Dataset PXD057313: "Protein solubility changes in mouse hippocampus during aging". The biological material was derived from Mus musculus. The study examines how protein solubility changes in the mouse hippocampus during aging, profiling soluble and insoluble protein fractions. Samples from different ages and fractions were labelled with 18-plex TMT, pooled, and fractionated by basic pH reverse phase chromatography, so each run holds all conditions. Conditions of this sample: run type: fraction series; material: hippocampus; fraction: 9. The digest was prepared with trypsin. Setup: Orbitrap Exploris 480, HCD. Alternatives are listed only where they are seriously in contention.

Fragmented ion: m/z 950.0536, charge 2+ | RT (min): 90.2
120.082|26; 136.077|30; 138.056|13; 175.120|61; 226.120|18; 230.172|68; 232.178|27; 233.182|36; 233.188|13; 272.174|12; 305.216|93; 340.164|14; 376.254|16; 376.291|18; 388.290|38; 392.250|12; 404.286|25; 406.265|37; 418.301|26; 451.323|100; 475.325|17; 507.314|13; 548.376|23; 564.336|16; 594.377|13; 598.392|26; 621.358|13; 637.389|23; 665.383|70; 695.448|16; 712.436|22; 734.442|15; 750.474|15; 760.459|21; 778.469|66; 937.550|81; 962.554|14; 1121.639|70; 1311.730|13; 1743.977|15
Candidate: (tmtpro)-TTGTLPSPQNFK(tmtpro) 0.99
Formula: C73[13C]14H141N17[15N]4O25 | Error: +8.8 ppm | Matched intensity: 58% | Cleavages seen: 9 of 11 | Protein: MAGUK p55 subfamily member 3 (Mpp3, O88910) | Organism: Mus musculus | Observed mass: 1898.093 Da
Peaks accounted for: 120.082 immonium F, 226.120 PQ internal, 305.216 tag ion, 340.164 PQN internal, 406.265 b1, 451.323 y1, 507.314 b2, 564.336 b3, 598.392 y2, 637.389 a4, 665.383 b4, 712.436 y3, 750.474 a5, 760.459 b5-H2O, 778.469 b5, 937.550 y5, 962.554 b7, 1121.639 y7